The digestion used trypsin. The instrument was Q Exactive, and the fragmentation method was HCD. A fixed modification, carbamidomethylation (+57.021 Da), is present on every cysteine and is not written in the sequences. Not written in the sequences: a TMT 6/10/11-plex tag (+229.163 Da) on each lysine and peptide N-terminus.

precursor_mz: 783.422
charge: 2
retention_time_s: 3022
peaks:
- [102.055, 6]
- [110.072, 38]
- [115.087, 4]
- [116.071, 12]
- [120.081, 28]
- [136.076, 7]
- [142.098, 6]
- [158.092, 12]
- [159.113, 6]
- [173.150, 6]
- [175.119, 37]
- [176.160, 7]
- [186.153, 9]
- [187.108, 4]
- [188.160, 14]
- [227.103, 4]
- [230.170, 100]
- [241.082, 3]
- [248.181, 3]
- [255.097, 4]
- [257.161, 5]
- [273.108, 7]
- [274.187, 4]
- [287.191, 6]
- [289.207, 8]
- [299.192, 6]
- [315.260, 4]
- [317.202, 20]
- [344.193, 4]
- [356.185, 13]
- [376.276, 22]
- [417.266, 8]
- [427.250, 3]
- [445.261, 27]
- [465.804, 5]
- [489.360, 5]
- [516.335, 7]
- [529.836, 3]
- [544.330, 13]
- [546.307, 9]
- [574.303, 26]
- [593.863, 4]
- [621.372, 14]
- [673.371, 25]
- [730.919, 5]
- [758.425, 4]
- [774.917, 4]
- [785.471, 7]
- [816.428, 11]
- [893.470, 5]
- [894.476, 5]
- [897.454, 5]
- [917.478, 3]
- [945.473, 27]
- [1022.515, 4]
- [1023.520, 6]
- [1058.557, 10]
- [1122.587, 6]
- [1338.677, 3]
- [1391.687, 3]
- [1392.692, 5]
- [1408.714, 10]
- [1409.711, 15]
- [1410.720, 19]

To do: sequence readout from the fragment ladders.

Precursor at m/z 783.422 and 2+, hence neutral mass 1564.829 Da.

Take water plus a proton (19.018) as the start and read the y series from the C-terminus:
y1 175.119: +156.101 = R
y2 274.187: +99.068 = V
y ion 621.372: +347.185 = an unread stretch
y ion 893.470: +272.098 = an unread stretch
y ion 1022.515: +129.045 = E
Subtracting the last y ion from MH+: 543.32 = an unread stretch

b ladder from the N-terminus, baseline proton = 1.007:
b1 317.202: +316.195 = S with the terminal +229.16
b2 445.261: +128.059 = Q
b3 544.330: +99.069 = V
b4 673.371: +129.041 = E
b5 816.428: +143.057 = E(+14.02)
b6 945.473: +129.045 = E
b7 1058.557: +113.084 = L/I

From b 1058.557, y 274.187 and the neutral mass: 234.10 = a gap that could be A + Y, or F + S, or H + P

Sequence with mass gaps: SQVEE[Methyl]EL<gap 234.10>VR. Any L could be I.

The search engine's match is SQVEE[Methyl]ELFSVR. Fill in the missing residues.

FS weighs 234.100, for the gap of 234.10.
Its calculated mass is 1564.830 Da, and the precursor gives 1564.829.

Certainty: 0.85
Identified fragments:
| m/z | ion |
|---|---|
| 102.055 | E immonium |
| 120.081 | F immonium |
| 158.092 | y1-NH3 |
| 175.119 | y1 |
| 230.170 | whole tag |
| 257.161 | y2-NH3 |
| 274.187 | y2 |
| 289.207 | a1 |
| 317.202 | b1 |
| 344.193 | y3-NH3 |
| 417.266 | a2 |
| 427.250 | b2-H2O |
| 445.261 | b2 |
| 516.335 | a3 |
| 544.330 | b3 |
| 621.372 | y5 |
| 673.371 | b4 |
| 816.428 | b5 |
| 893.470 | y7 |
| 894.476 | y7 isotope |
| 917.478 | a6 |
| 945.473 | b6 |
| 1022.515 | y8 |
| 1058.557 | b7 |